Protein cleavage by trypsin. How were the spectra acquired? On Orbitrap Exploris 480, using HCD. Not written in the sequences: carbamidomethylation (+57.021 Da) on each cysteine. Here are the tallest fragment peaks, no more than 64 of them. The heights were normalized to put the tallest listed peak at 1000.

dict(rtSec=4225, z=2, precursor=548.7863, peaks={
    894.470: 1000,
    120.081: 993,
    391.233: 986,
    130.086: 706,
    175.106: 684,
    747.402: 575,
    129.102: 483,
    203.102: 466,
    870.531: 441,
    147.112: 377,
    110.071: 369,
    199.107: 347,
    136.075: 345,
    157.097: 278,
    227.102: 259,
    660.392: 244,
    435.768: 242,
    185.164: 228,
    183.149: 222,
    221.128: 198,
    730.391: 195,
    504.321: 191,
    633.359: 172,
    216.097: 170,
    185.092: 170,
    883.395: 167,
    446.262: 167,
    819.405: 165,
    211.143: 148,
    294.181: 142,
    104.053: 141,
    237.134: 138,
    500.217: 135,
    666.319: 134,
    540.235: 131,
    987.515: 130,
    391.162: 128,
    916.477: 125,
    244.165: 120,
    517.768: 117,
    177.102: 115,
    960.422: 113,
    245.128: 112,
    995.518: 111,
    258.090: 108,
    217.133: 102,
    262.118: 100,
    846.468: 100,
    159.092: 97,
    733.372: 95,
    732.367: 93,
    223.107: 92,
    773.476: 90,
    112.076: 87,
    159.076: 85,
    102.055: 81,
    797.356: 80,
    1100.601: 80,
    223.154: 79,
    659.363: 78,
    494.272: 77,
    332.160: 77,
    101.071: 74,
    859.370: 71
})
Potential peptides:
#1 TTFNELPFK, probability 99%
PTMs: none
Calculated mass: 1095.5601 Da
Precursor mass error: -1.8 ppm
Backbone bonds with an ion: 8 of 8
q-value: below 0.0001
Residues the ladder does not order: none
Fragment ions: 894.47 y7 | 120.08 imm(F) | 391.23 y3 | 130.09 y1-NH3 | 175.11 a2 | 747.40 y6 | 129.10 y1-H2O | 203.10 b2 | 147.11 y1 | 183.15 int LP-CO | 504.32 y4 | 633.36 y5 | 185.09 b2-H2O | 211.14 int LP | 294.18 y2 | 391.16 int FNE | 245.13 int PF | 995.52 y8 | 217.13 int PF-CO | 262.12 int FN | 102.06 imm(E) | 332.16 b3-H2O
Likely interfering peptide: NTAPCIAWAAYHIR/3 at m/z 548.61, with 216.10 b2 | 659.36 y5 | 916.48 y7 | 987.52 y8 | 1100.60 y9